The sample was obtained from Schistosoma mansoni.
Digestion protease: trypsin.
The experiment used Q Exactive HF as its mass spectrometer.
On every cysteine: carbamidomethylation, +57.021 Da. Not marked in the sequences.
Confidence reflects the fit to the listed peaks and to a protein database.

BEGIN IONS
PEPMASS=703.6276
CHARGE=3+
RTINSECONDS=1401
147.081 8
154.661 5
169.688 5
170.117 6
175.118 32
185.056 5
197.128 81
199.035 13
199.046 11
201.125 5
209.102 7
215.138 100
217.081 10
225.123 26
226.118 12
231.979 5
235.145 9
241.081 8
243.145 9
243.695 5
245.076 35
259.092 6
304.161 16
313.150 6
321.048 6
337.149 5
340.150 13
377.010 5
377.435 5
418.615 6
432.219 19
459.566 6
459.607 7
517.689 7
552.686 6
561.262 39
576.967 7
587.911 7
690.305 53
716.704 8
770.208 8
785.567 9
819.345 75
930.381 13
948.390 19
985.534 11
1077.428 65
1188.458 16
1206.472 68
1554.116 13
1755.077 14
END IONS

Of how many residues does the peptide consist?
The peptide has 17 residues.

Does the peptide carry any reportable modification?
None to report.

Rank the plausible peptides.
  EIDESSNKEEEEEEQER	0.99

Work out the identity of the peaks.
a2	215.14
y6	819.35
y9	1206.47
y8	1077.43
y5	690.31
y4	561.26
internal DE	245.08
y1	175.12
b2-H2O	225.12
y3	432.22
y7	948.39
y9-H2O	1188.46
y2	304.16
y7-H2O	930.38
b3-H2O	340.15
internal ES	217.08
internal NK	243.15
internal EE-H2O	241.08
internal EE	259.09

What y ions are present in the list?
y1, y2, y3, y4, y5, y6, y7, y8 and y9.

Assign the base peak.
m/z 215.138 is identified as a2, representing the first 2 residues (EI), charge 1+, minus CO.

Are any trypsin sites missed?
Yes, 1; the enzyme did not cut after K8.